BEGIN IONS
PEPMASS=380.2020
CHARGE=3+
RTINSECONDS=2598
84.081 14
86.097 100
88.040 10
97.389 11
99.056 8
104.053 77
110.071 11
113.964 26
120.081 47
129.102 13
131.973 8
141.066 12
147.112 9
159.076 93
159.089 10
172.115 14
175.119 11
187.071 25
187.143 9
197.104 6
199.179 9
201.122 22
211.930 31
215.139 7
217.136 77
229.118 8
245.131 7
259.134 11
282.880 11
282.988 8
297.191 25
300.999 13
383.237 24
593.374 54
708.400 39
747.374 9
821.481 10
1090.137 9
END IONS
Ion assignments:
- 147.112: y1 +K
- 383.237: y3 +HV
- 593.374: y5 +PL
- 297.191: y5(2+)
- 708.400: y6 +D
- 821.481: y7 +I
- 187.071: b2 +DA
- 129.102: y1-18
- 88.040: a1
- 159.076: a2
- 201.122: ID-28 internal
- 217.136: MI-28 internal
- 229.118: ID internal
- 245.131: MI internal
- 84.081: immonium K-17
- 86.097: immonium L/I
- 104.053: immonium M
- 110.071: immonium H
Suggested sequence: DAMIDPLHVK
Estimated confidence: firm, 99%
Lower-ranked matches: none
Modified residues: none
Chemical formula: C50H83N13O15S
Calculated monoisotopic mass: 1137.5852 Da
Bond coverage: 6 of 9
Taxon: Saccharomyces cerevisiae
Observed mass: 1137.584 Da
Residues whose order the peaks leave open: D1-A2, P6-L7, H8-V9

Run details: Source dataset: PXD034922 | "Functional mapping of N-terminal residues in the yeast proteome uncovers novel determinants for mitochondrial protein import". The sample derives from Saccharomyces cerevisiae. Sample conditions: strain: BY4741; material: cells; genotype: NAT3-protein A tagged; treatment: bait Nat3p (NatB); extract: IgG affinity purification of translating ribosomes (sel-TRAP). The digestion used trypsin. The peptide ions were fragmented by HCD; the mass spectrometer was Q Exactive.